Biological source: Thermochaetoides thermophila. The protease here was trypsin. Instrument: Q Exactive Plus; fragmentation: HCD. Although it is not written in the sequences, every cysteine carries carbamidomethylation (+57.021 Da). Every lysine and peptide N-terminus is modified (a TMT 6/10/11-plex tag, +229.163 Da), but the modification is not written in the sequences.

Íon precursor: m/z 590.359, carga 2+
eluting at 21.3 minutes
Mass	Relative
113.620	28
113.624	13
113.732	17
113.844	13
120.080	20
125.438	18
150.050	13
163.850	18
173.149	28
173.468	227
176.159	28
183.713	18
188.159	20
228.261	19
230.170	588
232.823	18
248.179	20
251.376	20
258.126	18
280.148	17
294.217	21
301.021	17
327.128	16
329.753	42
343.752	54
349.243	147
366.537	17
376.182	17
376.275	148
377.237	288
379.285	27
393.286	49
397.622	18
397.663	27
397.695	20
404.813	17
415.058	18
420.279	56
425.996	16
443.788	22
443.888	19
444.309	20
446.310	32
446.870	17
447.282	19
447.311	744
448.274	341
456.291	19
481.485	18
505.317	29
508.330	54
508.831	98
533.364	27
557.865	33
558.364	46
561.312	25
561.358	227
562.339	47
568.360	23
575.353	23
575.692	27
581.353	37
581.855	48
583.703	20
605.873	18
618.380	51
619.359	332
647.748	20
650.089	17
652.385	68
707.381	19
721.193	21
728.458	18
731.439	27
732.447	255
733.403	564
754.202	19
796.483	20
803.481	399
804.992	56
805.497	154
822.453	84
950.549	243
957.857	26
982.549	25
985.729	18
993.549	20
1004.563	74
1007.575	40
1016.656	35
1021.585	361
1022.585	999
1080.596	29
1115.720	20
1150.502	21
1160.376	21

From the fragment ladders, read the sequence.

At charge 2+, a precursor m/z of 590.359 gives a neutral mass of 1178.703 Da.

Take water plus a proton (19.018) as the start and read the y series from the C-terminus:
y1 376.275: +357.257 = K(+229.16)
y2 447.311: +71.036 = A
y3 562.339: +115.028 = D
y4 619.359: +57.020 = G
y5 732.447: +113.088 = L/I
y6 803.481: +71.034 = A
From the final y ion to the full peptide (MH+): 376.23 = F with the terminal +229.16

Here is the b series, read from the N-terminus and starting from a proton (1.007):
b1 377.237: +376.230 = F with the terminal +229.16
b2 448.274: +71.037 = A
b3 561.358: +113.084 = L/I
b4 618.380: +57.022 = G
b5 733.403: +115.023 = D
Difference between MH+ less water and the last b ion: 428.30 = a gap that could be A + K(+229.16)

The sequence assigned to this spectrum is FALGDAK, and its computed mass is 1178.707 Da. The ladders do not distinguish L from I.

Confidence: very strong, 99%
Marked peaks:
m/z 447.311: y2
m/z 230.170: whole tag
m/z 733.403: b5
m/z 803.481: y6
m/z 448.274: b2
m/z 619.359: y4
m/z 377.237: b1
m/z 732.447: y5
m/z 561.358: b3
m/z 376.275: y1
m/z 349.243: a1
m/z 420.279: a2
m/z 618.380: b4
m/z 581.855: p-H2O++ isotope
m/z 562.339: y3
m/z 581.353: p-H2O++
m/z 533.364: a3
m/z 120.080: Imm-F